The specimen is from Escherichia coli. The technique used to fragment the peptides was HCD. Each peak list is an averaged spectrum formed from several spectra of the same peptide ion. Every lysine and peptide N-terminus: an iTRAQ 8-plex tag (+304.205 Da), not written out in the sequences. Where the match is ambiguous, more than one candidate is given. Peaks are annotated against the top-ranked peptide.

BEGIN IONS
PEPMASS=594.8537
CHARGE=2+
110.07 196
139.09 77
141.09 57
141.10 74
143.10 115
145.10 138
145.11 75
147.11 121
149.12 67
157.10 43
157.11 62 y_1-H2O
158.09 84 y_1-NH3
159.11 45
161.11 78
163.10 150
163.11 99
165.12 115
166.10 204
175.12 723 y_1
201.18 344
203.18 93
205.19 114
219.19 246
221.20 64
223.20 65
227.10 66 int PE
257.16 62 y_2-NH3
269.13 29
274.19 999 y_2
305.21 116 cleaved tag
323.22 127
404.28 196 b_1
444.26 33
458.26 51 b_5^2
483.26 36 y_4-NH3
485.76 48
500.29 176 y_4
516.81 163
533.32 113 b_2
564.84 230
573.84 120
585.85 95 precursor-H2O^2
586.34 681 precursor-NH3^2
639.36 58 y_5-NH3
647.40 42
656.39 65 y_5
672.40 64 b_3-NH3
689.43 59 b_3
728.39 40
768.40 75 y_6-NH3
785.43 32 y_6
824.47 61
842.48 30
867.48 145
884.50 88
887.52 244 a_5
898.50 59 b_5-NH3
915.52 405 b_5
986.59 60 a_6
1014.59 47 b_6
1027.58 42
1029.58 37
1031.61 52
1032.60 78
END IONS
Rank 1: VERPEVR, probability 99%
PTMs: only the fixed ones; Share of listed intensity explained: 54%; Protein's organism: Escherichia coli